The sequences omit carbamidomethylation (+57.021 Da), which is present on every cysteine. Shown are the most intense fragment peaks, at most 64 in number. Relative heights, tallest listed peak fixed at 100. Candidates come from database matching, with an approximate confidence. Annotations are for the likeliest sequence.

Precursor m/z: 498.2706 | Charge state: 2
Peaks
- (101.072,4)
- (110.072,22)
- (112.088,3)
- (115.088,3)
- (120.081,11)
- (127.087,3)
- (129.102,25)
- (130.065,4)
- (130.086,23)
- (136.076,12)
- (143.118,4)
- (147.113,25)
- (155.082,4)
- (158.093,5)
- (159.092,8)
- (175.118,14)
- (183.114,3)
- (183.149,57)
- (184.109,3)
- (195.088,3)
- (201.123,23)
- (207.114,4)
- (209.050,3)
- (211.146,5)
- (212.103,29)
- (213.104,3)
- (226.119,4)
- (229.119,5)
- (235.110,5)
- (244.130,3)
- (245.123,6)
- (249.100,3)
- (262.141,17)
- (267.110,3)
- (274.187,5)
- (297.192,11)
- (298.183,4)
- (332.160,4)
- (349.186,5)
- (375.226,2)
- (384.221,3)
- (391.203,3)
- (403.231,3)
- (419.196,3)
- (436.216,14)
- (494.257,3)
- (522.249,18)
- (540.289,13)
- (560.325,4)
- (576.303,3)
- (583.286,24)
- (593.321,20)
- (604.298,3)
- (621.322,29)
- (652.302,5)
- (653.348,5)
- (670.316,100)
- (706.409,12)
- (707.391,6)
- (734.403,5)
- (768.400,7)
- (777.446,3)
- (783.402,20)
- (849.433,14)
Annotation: 147.113 is y1 +K, 262.141 is y2 +D, 375.226 is y3 +I, 391.203 is b3 +RFS, 522.249 is b4 +M, 621.322 is b5 +V, 734.403 is b6 +I, 849.433 is b7 +D, 129.102 is y1-H2O, 130.086 is y1-NH3, 244.130 is y2-H2O, 604.298 is b5-NH3, 494.257 is a4, 593.321 is a5, 706.409 is a6, 112.088 is imm R-NH3, 120.081 is imm F
Putative peptide: RFSMVIDK (confident)
Modified residues: none; Elemental formula: C44H74N12O12S; Calculated monoisotopic mass: 994.5270 Da; Precursor mass error: -0.3 ppm; Explained intensity: 31%; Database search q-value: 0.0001; From protein: Peroxiredoxin-5, mitochondrial (Prdx5, Q9R063); Neutral mass: 994.527 Da; Stretches of unproven order: R1-S3

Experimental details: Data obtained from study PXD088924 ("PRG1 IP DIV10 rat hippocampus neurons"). Taxon: Rattus norvegicus. The sample: material: primary hippocampal neurons, immunoprecipitate; time: 10 days in vitro. Cleaved with trypsin. Note that the instrument was Q Exactive HF-X. Fragment peaks have been charge-reduced to 1+ wherever their charge could be determined.